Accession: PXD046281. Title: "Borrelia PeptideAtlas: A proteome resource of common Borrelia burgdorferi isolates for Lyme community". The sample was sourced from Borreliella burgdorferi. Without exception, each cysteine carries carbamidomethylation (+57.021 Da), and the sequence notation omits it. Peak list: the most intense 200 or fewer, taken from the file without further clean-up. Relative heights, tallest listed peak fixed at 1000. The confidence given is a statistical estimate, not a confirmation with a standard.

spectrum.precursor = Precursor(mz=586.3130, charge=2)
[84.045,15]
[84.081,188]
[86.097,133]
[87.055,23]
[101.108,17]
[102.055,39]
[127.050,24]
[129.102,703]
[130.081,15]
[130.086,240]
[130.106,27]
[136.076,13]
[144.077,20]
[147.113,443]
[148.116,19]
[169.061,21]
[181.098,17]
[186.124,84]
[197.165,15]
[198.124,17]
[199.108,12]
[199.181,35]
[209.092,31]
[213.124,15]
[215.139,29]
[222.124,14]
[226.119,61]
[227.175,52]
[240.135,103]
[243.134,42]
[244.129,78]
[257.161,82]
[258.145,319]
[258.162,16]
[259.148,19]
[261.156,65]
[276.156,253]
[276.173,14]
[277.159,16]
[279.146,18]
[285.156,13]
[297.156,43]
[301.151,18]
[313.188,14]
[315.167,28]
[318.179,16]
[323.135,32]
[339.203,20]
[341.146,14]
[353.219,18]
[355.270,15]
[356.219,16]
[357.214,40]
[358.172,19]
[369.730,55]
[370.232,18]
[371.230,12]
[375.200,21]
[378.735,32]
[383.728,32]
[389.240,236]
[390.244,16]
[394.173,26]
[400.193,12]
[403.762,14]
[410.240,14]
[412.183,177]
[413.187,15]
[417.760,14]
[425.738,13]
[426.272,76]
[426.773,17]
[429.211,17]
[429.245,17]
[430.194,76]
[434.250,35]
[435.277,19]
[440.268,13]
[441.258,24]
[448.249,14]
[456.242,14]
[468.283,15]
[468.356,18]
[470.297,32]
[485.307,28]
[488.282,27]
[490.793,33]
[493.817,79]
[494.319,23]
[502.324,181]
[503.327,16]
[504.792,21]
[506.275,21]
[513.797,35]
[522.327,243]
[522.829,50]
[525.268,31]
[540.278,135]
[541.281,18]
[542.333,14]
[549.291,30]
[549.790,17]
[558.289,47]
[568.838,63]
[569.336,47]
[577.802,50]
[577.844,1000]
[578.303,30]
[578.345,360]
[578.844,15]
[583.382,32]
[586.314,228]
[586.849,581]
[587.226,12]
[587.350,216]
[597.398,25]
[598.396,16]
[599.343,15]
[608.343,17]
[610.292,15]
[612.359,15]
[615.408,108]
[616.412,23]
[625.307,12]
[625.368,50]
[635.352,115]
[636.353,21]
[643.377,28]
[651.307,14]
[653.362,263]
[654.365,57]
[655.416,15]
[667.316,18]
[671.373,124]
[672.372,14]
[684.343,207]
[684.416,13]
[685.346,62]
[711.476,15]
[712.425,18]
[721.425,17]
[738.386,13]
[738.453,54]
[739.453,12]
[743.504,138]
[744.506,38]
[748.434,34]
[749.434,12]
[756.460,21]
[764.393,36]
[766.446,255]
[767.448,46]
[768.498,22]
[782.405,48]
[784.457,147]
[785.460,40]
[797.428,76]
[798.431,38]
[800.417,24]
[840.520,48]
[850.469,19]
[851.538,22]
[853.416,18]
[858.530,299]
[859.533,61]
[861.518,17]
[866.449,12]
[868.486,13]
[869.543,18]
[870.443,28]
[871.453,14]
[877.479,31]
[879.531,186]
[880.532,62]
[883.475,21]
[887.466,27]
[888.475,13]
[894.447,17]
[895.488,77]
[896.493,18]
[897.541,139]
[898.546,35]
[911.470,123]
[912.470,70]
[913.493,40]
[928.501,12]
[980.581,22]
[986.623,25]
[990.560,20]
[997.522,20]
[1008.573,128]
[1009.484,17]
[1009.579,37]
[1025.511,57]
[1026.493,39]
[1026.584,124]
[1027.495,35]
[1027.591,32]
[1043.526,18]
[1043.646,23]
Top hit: KNS[Phospho]FIKLNK (0.99)
Mods: phosphorylation on S3
Molecular formula: C50H87N14O16P
Theoretical neutral mass: 1170.6162 Da
Intensity explained: 25%
Bond coverage: 6 of 8
Residues whose order the peaks leave open: S3-F4, K6-L7
Marked peaks: y1 at 147.113, y2 at 261.156, y4 at 502.324, y5 at 615.408, y8 at 1043.526, b2 at 243.134, b7 at 911.470, b7++ at 456.242, b8 at 1025.511, y1-H2O at 129.102, y1-NH3 at 130.086, y2-NH3 at 244.129, y3-NH3 at 357.214, y4-NH3 at 485.307, y8-NH3 at 1026.493, b2-NH3 at 226.119, b7-NH3 at 894.447, a1 at 101.108, a7 at 883.475, a8 at 997.522, precursor-NH3++ at 577.802, precursor++ at 586.314, immonium K-NH3 at 84.081, immonium L/I at 86.097, immonium N at 87.055, y1-H2O M+1 at 130.106, y1 M+1 at 148.116, y4 M+1 at 503.327, precursor-NH3++ M+1 at 578.303, y5 M+1 at 616.412, b7 M+1 at 912.470, y8-NH3 M+1 at 1027.495